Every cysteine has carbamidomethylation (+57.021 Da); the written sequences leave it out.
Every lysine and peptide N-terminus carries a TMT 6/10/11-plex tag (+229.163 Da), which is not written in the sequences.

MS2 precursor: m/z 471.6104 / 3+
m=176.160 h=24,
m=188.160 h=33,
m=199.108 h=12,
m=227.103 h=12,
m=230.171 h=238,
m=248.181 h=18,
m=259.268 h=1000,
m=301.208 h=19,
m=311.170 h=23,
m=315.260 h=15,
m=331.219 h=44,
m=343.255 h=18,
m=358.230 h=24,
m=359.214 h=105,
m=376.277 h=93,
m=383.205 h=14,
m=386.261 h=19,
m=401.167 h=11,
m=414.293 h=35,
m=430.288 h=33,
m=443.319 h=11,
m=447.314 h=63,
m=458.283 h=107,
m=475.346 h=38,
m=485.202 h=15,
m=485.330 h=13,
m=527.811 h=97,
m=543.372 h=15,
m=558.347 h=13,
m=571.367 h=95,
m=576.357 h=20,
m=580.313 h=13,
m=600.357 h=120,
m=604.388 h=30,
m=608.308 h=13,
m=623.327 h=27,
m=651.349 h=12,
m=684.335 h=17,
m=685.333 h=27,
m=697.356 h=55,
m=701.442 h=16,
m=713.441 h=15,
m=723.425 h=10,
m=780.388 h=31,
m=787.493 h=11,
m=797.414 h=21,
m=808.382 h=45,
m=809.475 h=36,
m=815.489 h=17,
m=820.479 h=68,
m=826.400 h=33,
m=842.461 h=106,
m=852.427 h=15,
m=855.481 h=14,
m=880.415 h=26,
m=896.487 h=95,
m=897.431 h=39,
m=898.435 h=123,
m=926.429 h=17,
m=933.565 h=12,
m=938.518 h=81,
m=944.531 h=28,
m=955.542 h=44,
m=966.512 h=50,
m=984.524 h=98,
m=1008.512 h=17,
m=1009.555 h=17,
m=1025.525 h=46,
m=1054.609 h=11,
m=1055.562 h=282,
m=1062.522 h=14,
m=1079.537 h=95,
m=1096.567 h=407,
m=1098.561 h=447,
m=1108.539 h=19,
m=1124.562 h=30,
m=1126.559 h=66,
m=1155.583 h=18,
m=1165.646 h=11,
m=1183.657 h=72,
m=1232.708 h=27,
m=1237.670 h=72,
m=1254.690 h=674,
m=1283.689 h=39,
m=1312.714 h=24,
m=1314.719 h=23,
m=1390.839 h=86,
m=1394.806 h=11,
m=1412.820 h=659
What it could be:
1) EVLPFEAK with a sodium ion in place of a proton (+21.982 Da) (unlocalised) | 0.40
2) other | 0.60
Interpreted peaks:
376.277  y(1)
447.314  y(2)
842.461  y(5)
955.542  y(6)
1054.609  y(7)
527.811  y(7)^2+
359.214  b(1)
458.283  b(2)
571.367  b(3)
815.489  b(5)
966.512  b(6)
938.518  y(6)-NH3
331.219  a(1)
430.288  a(2)
543.372  a(3)
787.493  a(5)
1412.820  precursor
230.171  intact tag

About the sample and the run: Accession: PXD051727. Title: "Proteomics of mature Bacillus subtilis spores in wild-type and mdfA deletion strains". Material from Bacillus subtilis PY79 was analysed. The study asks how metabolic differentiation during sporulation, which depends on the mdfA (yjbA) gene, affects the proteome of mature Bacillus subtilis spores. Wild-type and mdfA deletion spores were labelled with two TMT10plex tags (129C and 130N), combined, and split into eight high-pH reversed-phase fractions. Recorded for this sample: strain: PY79; material: mature spores; extract: high pH reversed-phase peptide fraction; fraction: 4. The peptides come from proteins digested with trypsin. Acquired on Orbitrap Fusion.